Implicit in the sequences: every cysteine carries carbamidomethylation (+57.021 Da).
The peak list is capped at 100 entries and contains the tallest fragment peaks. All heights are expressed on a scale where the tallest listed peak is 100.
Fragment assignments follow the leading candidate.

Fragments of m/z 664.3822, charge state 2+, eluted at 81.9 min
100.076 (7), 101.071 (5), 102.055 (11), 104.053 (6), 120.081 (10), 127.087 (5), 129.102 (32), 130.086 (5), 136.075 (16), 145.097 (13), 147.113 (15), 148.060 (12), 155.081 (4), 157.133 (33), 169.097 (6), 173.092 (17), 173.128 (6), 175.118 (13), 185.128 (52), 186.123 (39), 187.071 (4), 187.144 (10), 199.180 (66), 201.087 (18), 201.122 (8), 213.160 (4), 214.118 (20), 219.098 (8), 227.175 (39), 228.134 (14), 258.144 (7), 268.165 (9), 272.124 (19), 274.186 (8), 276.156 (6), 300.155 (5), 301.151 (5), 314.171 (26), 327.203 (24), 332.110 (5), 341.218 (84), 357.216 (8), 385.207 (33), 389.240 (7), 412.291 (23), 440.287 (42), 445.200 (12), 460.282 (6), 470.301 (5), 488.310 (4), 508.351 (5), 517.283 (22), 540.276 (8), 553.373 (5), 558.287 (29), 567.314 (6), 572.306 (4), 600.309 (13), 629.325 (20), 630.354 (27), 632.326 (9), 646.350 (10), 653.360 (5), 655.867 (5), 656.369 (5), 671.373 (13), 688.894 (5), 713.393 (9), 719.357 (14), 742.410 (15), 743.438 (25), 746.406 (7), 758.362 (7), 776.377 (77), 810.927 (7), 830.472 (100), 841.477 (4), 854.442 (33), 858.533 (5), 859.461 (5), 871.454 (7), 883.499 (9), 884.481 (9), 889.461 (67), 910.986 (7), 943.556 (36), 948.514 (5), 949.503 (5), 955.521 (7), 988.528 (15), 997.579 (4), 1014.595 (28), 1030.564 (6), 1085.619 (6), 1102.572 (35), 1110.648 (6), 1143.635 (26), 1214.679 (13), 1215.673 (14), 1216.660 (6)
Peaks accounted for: 175.118 (y1 +R); 274.186 (y2 +V); 630.354 (y5 +INE); 743.438 (y6 +L); 830.472 (y7 +S); 943.556 (y8 +I); 1014.595 (y9 +A); 1143.635 (y10 +E); 1214.679 (y11 +A); 185.128 (b2 +IA); 314.171 (b3 +E); 385.207 (b4 +A); 567.314 (b6-H2O); 157.133 (a2); 655.867 (p-NH3++); 272.124 (internal AEA); 341.218 (internal LIN); 102.055 (Imm-E); 656.369 (p-NH3++ isotope); 1215.673 (y11 isotope)
Top candidate: IAEAISLINEVR (confidence 99%)
Modified residues: none | Formula: C58H102N16O19 | Matched intensity: 34% | Bond coverage: 9 of 11 | Observed mass: 1326.750 Da

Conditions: Peptides were produced with trypsin as the protease. Peptides were fragmented with HCD and the spectra were recorded on Orbitrap Exploris 480.